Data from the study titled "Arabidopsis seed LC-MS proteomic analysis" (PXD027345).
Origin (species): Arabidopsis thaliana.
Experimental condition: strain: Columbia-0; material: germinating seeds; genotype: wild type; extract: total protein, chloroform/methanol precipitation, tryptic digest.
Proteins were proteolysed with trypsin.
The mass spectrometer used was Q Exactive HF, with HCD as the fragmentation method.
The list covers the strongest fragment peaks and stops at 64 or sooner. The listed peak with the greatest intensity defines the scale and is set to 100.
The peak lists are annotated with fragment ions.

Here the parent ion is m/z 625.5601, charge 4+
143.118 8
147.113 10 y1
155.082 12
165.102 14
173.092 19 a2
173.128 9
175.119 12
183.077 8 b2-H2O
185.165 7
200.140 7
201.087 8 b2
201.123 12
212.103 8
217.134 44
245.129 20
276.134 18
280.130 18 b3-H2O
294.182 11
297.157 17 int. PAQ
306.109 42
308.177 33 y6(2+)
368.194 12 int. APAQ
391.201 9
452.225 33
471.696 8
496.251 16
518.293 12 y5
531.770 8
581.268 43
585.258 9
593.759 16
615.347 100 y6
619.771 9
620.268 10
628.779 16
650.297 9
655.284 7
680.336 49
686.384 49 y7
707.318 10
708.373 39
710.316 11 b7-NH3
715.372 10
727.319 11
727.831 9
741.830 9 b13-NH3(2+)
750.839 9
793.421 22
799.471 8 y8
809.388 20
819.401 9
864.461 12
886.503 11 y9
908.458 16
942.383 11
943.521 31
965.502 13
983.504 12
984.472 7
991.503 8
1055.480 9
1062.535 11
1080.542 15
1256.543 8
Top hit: EAPFPNAC(cam)HFSQINSLAPAQATK (0.90)
Modified residues: carbamidomethylation on C8
Molecular formula: C110H167N31O34S
Monoisotopic mass: 2498.2012 Da
Mass error: +4.0 ppm
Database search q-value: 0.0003
Measured neutral mass: 2498.211 Da
Apparently also in the isolation window: SGSQAAHAVVTAIVEGGYR [z=3] - y1 175.119, y4 452.225, y5 581.268, y6 680.336, y7 793.421, b9 809.388, y8 864.461, b10 908.458, y9 965.502, b12 1080.542